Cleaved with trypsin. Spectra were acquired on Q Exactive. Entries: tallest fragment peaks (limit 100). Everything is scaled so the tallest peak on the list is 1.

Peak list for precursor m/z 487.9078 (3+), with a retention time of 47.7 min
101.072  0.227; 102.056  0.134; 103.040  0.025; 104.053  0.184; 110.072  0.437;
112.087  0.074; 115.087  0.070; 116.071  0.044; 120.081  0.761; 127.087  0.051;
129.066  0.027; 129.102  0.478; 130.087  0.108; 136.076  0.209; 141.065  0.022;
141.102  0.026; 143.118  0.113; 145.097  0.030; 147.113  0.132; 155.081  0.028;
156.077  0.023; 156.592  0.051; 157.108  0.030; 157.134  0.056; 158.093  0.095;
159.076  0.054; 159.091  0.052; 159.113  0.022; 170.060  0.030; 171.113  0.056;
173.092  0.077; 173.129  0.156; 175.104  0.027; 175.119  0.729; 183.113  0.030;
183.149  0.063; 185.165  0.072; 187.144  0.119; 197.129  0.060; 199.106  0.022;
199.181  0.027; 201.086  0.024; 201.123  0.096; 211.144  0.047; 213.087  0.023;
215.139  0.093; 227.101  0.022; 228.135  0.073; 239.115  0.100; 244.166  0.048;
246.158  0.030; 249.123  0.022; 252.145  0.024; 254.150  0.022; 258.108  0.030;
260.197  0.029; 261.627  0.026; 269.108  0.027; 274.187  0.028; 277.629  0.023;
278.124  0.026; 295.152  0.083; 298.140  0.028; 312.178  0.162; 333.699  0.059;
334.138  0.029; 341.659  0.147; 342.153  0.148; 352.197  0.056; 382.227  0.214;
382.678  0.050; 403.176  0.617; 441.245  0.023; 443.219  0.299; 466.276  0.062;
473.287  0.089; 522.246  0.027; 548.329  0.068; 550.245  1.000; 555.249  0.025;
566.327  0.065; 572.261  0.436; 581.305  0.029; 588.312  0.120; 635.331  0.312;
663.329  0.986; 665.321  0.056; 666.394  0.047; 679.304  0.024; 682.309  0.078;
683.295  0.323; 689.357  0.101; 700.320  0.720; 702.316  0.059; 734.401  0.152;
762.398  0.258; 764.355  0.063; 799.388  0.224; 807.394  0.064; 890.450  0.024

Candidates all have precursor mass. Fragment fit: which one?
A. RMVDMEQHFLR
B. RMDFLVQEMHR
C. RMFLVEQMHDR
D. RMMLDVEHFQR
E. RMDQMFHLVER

Pick B, RMDFLVQEMHR.

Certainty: 99%
Annotation: 550.245 b4; 663.329 b5; 120.081 immonium F; 175.119 y1; 700.320 y5; 403.176 b3; 110.072 immonium H; 572.261 y4; 683.295 y5-NH3; 635.331 a5; 443.219 y3; 762.398 b6; 101.072 immonium Q; 799.388 y6; 104.053 immonium M; 312.178 y2; 734.401 a6; 342.153 y5-NH3++; 341.659 y5-H2O++; 102.056 immonium E; 158.093 y1-NH3; 295.152 y2-NH3; 682.309 y5-H2O; 112.087 immonium R-NH3; 228.135 VQ internal; 156.592 y2++; 258.108 QE internal; 157.108 y1-H2O; 269.108 MH internal; 522.246 a4; 278.124 y4-NH3++; 890.450 b7; 277.629 y4-H2O++